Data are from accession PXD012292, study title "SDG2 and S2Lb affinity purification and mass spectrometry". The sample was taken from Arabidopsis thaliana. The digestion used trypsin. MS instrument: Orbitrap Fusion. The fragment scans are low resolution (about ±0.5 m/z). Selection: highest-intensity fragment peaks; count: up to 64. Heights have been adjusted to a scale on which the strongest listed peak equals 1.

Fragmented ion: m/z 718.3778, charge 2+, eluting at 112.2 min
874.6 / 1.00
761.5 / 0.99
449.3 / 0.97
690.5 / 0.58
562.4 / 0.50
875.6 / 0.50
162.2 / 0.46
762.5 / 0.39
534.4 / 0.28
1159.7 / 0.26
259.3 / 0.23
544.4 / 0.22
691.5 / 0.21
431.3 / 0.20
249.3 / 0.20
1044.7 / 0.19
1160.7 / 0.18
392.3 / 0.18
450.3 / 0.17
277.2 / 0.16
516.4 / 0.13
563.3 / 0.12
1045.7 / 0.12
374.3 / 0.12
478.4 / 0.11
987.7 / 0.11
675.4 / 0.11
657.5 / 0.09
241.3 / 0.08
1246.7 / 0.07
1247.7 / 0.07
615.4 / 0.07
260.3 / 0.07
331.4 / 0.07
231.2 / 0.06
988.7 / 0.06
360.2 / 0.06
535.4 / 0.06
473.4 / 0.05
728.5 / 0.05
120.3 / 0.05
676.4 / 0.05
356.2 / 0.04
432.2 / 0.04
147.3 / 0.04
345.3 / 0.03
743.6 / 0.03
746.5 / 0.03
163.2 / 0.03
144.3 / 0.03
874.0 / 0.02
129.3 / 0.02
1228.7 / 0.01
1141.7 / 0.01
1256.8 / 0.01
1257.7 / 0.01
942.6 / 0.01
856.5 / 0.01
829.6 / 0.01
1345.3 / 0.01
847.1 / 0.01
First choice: (+42.01)-FSDGLIAPDFLAK
Confidence in the match: 65%
Not ruled out: something unlisted [35%]
Measured neutral mass: 1434.741 Da
Matched peaks: y1 147.3, y3 331.4, y4 478.4, y6 690.5, y7 761.5, y8 874.6, y9 987.7, y10 1044.7, y11 1159.7, y12 1246.7, b2 277.2, b3 392.3, b4 449.3, b5 562.4, b6 675.4, b7 746.5, y1-H2O 129.3, y7-H2O 743.6, y8-H2O 856.5, y11-H2O 1141.7, y12-H2O 1228.7, b2-H2O 259.3, b3-H2O 374.3, b4-H2O 431.3, b5-H2O 544.4, b6-H2O 657.5, b7-H2O 728.5, a1 162.2, a2 249.3, a5 534.4, Imm-F 120.3, b4 M+1 450.3, b5 M+1 563.3, b6 M+1 676.4, y6 M+1 691.5, y7 M+1 762.5, y8 M+1 875.6, y9 M+1 988.7, y10 M+1 1045.7, y11 M+1 1160.7, y12 M+1 1247.7